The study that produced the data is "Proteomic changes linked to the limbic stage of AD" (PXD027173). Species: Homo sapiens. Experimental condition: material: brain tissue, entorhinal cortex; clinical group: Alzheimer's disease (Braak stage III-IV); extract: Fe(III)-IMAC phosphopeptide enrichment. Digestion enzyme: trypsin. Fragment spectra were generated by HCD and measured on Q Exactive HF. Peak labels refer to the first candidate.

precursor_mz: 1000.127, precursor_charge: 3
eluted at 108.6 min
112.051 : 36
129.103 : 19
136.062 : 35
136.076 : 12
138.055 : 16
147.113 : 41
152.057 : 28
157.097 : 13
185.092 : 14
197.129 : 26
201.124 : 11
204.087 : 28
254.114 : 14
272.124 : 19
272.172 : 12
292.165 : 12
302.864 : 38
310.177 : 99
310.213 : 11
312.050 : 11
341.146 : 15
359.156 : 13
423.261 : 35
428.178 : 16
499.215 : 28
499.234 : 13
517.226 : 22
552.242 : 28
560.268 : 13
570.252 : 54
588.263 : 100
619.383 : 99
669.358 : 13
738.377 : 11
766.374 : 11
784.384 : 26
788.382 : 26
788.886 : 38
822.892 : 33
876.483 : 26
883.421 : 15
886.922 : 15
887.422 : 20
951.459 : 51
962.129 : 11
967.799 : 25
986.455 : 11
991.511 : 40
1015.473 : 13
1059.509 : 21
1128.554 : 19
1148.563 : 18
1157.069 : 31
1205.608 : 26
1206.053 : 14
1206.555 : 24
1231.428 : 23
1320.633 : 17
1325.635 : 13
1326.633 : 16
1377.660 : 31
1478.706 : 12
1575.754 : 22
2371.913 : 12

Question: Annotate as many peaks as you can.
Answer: {"y1 +K": 147.11, "y2 +Y": 310.18, "y3 +I": 423.26, "y5 +PV": 619.38, "y7 +EQ": 876.48, "y8 +D": 991.51, "y10 +DV": 1205.61, "y11 +D": 1320.63, "y12 +G": 1377.66, "y13 +T": 1478.71, "y14 +P": 1575.75, "y14^2+": 788.38, "y22^2+": 1206.05, "b2 +SP": 185.09, "b3 +S": 272.12, "b4 +S": 359.16, "b6 +SA": 517.23, "b7 +A": 588.26, "b9 +PV": 784.38, "b12 +SSG": 1015.47, "b13 +L": 1128.55, "y1-18": 129.10, "y2-18": 292.17, "y15-98^2+": 822.89, "y16-98^2+": 886.92, "y22-98^2+": 1157.07, "b3-18": 254.11, "b4-18": 341.15, "b5-18": 428.18, "b6-18": 499.22, "b7-18": 570.25, "b9-18": 766.37, "b15-98": 1325.64, "a2": 157.10, "a7": 560.27, "int(PV)": 197.13, "int(PVI)": 310.21, "imm Y": 136.08, "y14^2+ 13C": 788.89, "y16-98^2+ 13C": 887.42, "y22^2+ 13C": 1206.56, "b15-98 13C": 1326.63}

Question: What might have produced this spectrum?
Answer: SPSSSAAPVSSGLQS(+79.97)PTGDDVDEQPVIYK
Match probability: 0.99

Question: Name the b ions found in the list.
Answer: b2, b3, b4, b6, b7, b9, b12 and b13.